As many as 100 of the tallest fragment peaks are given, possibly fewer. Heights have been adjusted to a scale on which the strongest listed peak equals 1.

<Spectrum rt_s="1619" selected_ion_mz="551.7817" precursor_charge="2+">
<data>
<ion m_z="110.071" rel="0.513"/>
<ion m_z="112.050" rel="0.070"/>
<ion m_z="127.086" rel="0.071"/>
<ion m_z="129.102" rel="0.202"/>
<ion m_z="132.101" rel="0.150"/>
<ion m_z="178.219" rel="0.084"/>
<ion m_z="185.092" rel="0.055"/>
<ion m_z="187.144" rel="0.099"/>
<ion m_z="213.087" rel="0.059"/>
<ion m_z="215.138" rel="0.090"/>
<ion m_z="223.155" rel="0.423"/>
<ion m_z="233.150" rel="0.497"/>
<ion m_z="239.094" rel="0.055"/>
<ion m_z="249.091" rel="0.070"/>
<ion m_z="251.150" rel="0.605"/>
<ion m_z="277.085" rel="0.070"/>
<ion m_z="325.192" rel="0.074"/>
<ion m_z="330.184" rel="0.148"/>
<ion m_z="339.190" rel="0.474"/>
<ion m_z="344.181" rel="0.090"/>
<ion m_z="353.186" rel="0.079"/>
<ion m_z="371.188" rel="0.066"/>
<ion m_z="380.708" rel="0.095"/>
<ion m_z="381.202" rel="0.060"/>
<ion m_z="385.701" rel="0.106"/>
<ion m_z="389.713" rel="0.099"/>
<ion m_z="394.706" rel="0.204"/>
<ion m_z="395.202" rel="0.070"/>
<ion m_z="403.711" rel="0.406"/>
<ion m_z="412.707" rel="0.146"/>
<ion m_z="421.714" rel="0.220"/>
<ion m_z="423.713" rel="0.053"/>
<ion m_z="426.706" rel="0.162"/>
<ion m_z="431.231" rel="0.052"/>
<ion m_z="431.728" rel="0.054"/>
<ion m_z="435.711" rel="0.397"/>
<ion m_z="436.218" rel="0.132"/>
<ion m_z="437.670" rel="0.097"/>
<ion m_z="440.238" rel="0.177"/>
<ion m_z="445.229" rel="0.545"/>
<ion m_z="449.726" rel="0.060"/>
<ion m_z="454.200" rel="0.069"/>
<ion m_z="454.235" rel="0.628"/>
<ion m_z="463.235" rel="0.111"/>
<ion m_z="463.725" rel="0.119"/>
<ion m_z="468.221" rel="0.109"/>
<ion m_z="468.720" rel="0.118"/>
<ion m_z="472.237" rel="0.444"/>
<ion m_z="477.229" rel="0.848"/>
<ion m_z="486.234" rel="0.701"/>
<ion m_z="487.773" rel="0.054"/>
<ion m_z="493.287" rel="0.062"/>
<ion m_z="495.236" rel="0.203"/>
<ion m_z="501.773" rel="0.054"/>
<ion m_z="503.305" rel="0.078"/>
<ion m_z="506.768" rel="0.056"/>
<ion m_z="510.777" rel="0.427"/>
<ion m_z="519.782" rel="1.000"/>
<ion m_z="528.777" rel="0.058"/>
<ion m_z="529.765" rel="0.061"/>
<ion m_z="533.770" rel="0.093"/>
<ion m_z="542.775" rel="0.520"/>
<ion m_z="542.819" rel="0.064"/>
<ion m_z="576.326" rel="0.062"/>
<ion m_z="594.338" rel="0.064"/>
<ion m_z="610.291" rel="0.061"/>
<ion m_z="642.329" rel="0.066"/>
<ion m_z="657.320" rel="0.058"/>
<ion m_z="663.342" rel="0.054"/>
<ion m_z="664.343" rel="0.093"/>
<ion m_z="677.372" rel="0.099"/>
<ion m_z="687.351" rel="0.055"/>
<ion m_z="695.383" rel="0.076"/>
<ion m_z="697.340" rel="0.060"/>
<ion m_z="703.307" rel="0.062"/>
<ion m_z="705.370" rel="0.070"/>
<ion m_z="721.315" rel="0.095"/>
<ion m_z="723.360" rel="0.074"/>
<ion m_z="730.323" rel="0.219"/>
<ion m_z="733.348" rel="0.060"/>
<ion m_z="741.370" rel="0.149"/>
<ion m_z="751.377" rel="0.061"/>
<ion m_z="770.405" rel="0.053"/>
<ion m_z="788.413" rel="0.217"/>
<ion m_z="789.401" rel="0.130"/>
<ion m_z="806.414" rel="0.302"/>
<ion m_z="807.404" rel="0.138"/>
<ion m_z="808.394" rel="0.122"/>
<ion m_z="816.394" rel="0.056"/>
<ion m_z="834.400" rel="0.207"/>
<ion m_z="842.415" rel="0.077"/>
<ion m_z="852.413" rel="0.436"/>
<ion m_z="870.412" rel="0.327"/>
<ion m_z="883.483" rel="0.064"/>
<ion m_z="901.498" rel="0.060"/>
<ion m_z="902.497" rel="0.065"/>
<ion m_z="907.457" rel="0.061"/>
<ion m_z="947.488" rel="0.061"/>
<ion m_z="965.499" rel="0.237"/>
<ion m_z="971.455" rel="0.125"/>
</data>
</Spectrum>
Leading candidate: HLKNTM[Oxidation]ETI
Posterior probability: 99%
Modified residues: oxidation on M6
Theoretical neutral mass: 1101.5488 Da
Bond coverage: 7 of 8
From protein: HLA class II histocompatibility antigen gamma chain (CD74, P04233)
Measured neutral mass: 1101.549 Da
Residues the ladder does not order: K3-N4
Marked peaks:
110.071,immonium H
132.101,y1
215.138,y2-H2O
223.155,a2
233.150,y2
251.150,b2
344.181,y3-H2O
371.188,b6 2+
426.706,y7 2+
435.711,b7 2+
445.229,y4-CH4SO
477.229,b8-H2O 2+
486.234,b8 2+
493.287,b4
519.782,precursor-CH4SO 2+
542.775,precursor-H2O 2+
576.326,b5-H2O
594.338,b5
677.372,b6-CH4SO
723.360,b6-H2O
741.370,b6
788.413,y7-CH4SO
806.414,b7-CH4SO
834.400,y7-H2O
842.415,a7
852.413,y7
870.412,b7
901.498,y8-CH4SO
902.497,y8-CH4SO iso1
907.457,b8-CH4SO
947.488,y8-H2O
965.499,y8
971.455,b8

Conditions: The sample under study is from Homo sapiens. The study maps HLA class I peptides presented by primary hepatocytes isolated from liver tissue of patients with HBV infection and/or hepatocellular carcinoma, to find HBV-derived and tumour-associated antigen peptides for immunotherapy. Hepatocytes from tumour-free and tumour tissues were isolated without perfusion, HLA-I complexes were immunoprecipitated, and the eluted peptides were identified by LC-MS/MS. HLA-I immunoprecipitation from isolated hepatocytes; peptides eluted with 0.15% TFA, 10 kDa filtered, C18/HLB desalted; nanoLC (50 cm C18, 2 h gradient) on Orbitrap Fusion Lumos, positive mode, DDA with HCD fragmentation. Conditions of this sample: extract: HLA-I bound peptides (immunoprecipitation). No enzymatic digestion preceded the measurement of these peptides. Run on Orbitrap Fusion Lumos, fragmented with HCD.